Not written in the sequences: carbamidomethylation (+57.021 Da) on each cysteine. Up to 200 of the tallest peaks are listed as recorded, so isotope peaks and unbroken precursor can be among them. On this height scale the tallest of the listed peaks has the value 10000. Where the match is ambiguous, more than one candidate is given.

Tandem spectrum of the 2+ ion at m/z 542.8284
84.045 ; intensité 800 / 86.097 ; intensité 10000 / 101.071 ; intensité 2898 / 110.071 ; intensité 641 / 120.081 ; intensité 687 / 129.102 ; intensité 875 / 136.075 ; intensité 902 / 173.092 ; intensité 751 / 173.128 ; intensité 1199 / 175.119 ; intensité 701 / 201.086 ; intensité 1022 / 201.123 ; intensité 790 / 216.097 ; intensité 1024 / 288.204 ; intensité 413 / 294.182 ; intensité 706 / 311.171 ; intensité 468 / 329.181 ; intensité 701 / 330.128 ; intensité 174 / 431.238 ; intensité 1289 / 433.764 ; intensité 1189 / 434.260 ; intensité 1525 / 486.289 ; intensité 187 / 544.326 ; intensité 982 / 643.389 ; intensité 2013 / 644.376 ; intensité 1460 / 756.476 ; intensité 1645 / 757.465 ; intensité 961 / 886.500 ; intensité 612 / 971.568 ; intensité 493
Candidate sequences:
* LSQIVIHFK - 99%
Mods: none | Elemental formula: C52H85N13O12 | Monoisotopic mass: 1083.6441 Da | Precursor mass error: -1.7 ppm | Bonds covered: 6 of 8 | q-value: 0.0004 | Taxon: Pseudomonas putida | Stretches of unproven order: V5-I6, F8-K9
Fragment matches:
- 84.05: immonium Q-NH3
- 86.10: immonium L/I
- 101.07: immonium Q
- 110.07: immonium H
- 120.08: immonium F
- 129.10: y1-H2O
- 173.13: a2
- 201.12: b2
- 216.10: int(SQ)
- 294.18: y2
- 311.17: b3-H2O
- 329.18: b3
- 431.24: y3
- 434.26: y7-NH3++
- 486.29: y8++
- 643.39: y5
- 756.48: y6
- 971.57: y8

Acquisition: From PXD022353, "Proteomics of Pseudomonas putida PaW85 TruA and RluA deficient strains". Species of origin: Pseudomonas putida KT2440. Sample details: strain: PaW85 (KT2440 isogenic); material: whole cells; genotype: wild type; medium: M9 glucose + casamino acids; time: mid-log phase. Digestion was done with trypsin. These spectra were measured on LTQ Orbitrap XL.